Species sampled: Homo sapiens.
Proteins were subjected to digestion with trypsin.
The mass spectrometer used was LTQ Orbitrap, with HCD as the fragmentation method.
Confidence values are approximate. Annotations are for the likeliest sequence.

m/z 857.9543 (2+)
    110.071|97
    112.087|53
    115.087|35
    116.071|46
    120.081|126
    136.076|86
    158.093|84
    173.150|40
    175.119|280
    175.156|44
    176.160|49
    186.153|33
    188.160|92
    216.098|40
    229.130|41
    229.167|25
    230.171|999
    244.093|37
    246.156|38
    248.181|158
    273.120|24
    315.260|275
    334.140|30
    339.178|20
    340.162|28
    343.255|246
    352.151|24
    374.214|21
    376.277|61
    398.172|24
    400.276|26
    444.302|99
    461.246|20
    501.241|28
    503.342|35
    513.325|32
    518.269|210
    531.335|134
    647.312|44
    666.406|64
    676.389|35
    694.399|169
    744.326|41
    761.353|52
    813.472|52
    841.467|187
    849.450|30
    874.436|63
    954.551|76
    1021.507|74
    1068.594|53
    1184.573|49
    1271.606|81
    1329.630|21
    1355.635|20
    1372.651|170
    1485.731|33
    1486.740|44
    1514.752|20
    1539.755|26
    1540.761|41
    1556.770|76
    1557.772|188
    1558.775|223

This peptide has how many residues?
Number of residues: 13.

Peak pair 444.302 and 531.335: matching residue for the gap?
The observed gap, 87.033, agrees with the residue mass of serine (S), 87.032.

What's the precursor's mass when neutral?
Neutral mass: 1713.894 Da; formula: (m/z − 1.00728) × 2.

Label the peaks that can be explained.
{"y1+ +R": 175.119, "y2+ +A": 246.156, "y3+ +Q": 374.214, "y4+ +S": 461.246, "y5+ +G": 518.269, "y6+ +E": 647.312, "y7+ +N": 761.353, "y8+ +L": 874.436, "y9+ +F": 1021.507, "y10+ +Y": 1184.573, "y11+ +S": 1271.606, "y12+ +T": 1372.651, "b1+ +(+229.16)-I": 343.255, "b2+ +T": 444.302, "b3+ +S": 531.335, "b4+ +Y": 694.399, "b5+ +F": 841.467, "b6+ +L": 954.551, "b7+ +N": 1068.594, "y1-NH3+": 158.093, "y2-NH3+": 229.130, "y5-NH3+": 501.241, "y7-NH3+": 744.326, "y12-NH3+": 1355.635, "b3-H2O+": 513.325, "b4-H2O+": 676.389, "a1+": 315.260, "a3+": 503.342, "a4+": 666.406, "a5+": 813.472, "internal SQ": 216.098, "internal NE": 244.093, "internal GSQ": 273.120, "internal TSY-H2O": 334.140, "internal TSY": 352.151, "internal SYF": 398.172, "imm. R-NH3": 112.087, "imm. F": 120.081, "imm. Y": 136.076, "whole tag": 230.171}

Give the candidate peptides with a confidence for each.
(+229.16)-ITSYFLNEGSQAR
Confidence: confident

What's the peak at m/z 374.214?
The ion y3+ gives the peak at m/z 374.214; it corresponds to the last 3 residues (QAR), charge 1+.

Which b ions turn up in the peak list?
b1, b2, b3, b4, b5, b6 and b7.